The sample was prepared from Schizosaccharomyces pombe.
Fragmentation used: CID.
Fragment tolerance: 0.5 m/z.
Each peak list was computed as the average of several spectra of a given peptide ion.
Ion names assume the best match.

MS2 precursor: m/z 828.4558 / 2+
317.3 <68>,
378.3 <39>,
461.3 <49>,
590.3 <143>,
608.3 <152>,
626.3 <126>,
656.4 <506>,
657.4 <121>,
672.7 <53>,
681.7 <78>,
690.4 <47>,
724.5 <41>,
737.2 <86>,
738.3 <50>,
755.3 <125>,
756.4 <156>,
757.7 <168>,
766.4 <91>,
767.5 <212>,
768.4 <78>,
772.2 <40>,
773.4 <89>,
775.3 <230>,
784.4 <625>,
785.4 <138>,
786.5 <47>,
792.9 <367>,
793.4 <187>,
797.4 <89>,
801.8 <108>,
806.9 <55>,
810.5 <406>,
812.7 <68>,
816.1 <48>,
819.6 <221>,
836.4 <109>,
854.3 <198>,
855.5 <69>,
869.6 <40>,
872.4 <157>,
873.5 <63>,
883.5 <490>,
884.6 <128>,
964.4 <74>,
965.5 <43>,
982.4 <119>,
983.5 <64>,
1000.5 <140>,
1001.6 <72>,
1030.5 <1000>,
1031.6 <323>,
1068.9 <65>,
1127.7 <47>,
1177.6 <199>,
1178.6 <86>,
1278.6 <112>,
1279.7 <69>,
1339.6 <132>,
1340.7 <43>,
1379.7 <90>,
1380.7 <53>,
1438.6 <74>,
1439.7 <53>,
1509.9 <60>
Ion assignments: y3+ 317.3; b3+ 378.3; b4-H2O+ 461.3; b5-H2O+ 608.3; b5+ 626.3; y6+ 656.4; y6+ M+1 657.4; y12++ 690.4; b6-H2O+ 755.3; y7-H2O+ 766.4; b6+ 773.4; y7+ 784.4; y7+ M+1 785.4; parent-H2O++ 819.6; b7-H2O+ 854.3; b7+ 872.4; b7+ M+1 873.5; y8+ 883.5; y8+ M+1 884.6; b8-H2O+ 982.4; b8+ 1000.5; b8+ M+1 1001.6; y9+ 1030.5; y9+ M+1 1031.6; y10+ 1177.6; y10+ M+1 1178.6; y11+ 1278.6; y11+ M+1 1279.7; b11+ 1339.6; b11+ M+1 1340.7; y12+ 1379.7; y12+ M+1 1380.7; b12+ 1438.6; b12+ M+1 1439.7; b13+ 1509.9
Proposed peptide: YLTTFFVQPLEVAK - 99%
Mods: none | Bonds covered: 10 of 13 | From protein: Mitochondrial fusion and transport protein ugo1 (ugo1, Q9UTF8) | Species: Schizosaccharomyces pombe | Stretches of unproven order: Y1-L2, P9-E11